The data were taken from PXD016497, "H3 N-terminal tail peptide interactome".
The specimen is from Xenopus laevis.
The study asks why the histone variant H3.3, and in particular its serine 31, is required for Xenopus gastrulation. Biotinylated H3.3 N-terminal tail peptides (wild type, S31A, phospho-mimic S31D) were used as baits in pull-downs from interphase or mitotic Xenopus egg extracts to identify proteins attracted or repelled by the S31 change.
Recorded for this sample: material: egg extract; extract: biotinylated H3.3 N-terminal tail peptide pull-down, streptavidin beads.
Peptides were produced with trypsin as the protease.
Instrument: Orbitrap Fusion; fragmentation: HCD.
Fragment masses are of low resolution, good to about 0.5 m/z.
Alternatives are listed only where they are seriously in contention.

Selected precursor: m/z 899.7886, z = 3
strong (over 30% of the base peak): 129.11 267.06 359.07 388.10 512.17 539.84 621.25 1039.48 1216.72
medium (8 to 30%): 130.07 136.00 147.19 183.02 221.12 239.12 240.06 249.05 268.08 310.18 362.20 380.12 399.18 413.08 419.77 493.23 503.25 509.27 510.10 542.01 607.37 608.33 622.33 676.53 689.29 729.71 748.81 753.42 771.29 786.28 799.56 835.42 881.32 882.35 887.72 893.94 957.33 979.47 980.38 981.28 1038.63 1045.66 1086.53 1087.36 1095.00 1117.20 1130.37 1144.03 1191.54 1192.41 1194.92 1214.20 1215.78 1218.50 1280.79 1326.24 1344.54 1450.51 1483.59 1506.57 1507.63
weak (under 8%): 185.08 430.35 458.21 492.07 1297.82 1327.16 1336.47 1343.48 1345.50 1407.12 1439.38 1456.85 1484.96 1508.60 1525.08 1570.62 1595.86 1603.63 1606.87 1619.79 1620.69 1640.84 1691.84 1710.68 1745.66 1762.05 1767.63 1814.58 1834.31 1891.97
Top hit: HELLQPFNVLYEKEGEYVAQYK (99%)
PTMs: none
Chemical formula: C126H185N29O37
Error: -1.7 ppm
Share of listed intensity explained: 47%
Bond coverage: 17 of 21
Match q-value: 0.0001
Order taken from the database: P6-N8, G15-E16, A19-Q20
Peak annotations:
y1-H2O	129.11
immonium Y	136.00
y1	147.19
a2	239.12
b2-H2O	249.05
b2	267.06
y2	310.18
b3-H2O	362.20
b3	380.12
b4	493.23
y12^3	503.25
y4	509.27
b9^2	539.84
y5	608.33
b5	621.25
b5 M+1	622.33
y6	771.29
p-H2O^3	893.94
y8	957.33
b8	979.47
b8 M+1	980.38
y17^2	1039.48
b17^2	1045.66
y9	1086.53
b18^2	1095.00
b10	1191.54
b10 M+1	1192.41
b20^2	1194.92
y21^2	1280.79
y11	1343.48
b12	1483.59
y12	1506.57
y12 M+1	1507.63
y13	1619.79
y13 M+1	1620.69